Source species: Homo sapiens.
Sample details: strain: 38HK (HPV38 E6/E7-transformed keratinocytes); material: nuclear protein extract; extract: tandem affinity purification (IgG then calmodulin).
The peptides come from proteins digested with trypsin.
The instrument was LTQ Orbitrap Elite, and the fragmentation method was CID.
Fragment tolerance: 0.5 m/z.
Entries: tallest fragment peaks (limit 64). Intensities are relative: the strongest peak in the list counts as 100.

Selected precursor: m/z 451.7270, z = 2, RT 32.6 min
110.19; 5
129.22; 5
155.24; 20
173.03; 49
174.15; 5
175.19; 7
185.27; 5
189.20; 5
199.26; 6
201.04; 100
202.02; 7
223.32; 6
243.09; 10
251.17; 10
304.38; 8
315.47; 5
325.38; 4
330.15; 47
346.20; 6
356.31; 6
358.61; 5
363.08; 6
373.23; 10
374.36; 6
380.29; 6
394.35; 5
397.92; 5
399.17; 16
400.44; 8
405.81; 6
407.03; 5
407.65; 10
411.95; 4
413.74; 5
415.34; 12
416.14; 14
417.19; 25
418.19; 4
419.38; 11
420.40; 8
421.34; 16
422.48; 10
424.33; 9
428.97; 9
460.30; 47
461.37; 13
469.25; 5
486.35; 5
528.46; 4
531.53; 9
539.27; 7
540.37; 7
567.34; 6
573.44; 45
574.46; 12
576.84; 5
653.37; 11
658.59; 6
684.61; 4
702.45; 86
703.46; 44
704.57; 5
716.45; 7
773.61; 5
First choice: AEELPSEK
Estimated probability: 0.98
Explained intensity: 53%
Backbone bonds with an ion: 4 of 7
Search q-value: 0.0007
Species: Homo sapiens
Neutral mass: 901.439 Da
Order taken from the database: A1-E2, S6-K8
Fragment ions:
* 129.22 = y1-H2O
* 173.03 = a2
* 201.04 = b2
* 330.15 = b3
* 346.20 = y3-NH3
* 460.30 = y4
* 461.37 = y4 iso1
* 540.37 = b5
* 573.44 = y5
* 574.46 = y5 iso1
* 702.45 = y6
* 703.46 = y6 iso1